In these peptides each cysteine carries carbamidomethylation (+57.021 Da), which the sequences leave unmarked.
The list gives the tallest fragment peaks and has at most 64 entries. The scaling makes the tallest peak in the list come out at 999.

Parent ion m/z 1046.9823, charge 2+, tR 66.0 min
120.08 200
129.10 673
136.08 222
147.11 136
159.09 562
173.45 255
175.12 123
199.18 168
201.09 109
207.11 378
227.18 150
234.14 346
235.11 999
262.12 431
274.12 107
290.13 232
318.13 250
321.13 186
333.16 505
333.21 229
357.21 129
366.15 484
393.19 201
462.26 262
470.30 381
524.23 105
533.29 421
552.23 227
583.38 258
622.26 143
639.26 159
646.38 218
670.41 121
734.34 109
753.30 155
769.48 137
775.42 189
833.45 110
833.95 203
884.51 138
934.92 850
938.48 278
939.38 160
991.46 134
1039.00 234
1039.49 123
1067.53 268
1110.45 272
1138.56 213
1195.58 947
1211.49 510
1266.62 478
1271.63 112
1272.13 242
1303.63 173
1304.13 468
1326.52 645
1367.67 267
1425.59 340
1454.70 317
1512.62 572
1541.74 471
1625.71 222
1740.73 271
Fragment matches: 147.11 -> y1 +K; 234.14 -> y2 +S; 333.21 -> y3 +V; 462.26 -> y4 +E; 533.29 -> y5 +A; 646.38 -> y6 +I; 775.42 -> y7 +E; 938.48 -> y8 +Y; 1067.53 -> y9 +E; 1138.56 -> y10 +A; 1195.58 -> y11 +G; 1266.62 -> y12 +A; 1367.67 -> y13 +T; 1454.70 -> y14 +S; 1541.74 -> y15 +S; 235.11 -> b2 +AY; 366.15 -> b3 +M; 552.23 -> b4 +W; 639.26 -> b5 +S; 129.10 -> y1-H2O; 207.11 -> a2; 524.23 -> a4; 201.09 -> internal AE; 274.12 -> internal WS; 290.13 -> internal MW-CO; 318.13 -> internal MW; 136.08 -> immonium Y; 159.09 -> immonium W
First choice: AYMWSSTAGAEYEIAEVSK (almost certain, 99%)
Molecular formula: C93H137N21O32S
Cleavages seen: 17 of 18
Source protein: Chaperone protein HtpG (htpG, A0AA86AMI3)
Protein positions: 146-164
Residues the ladder does not order: A1-Y2

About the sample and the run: The study covers Sulfurospirillum multivorans and Sulfurospirillum cavolei NBRC 109482. Sample details: material: cells; extract: crude extract, short SDS gel cleanup. Peptides were produced with trypsin as the protease. Fragmentation was carried out by HCD, with Orbitrap Fusion as the instrument.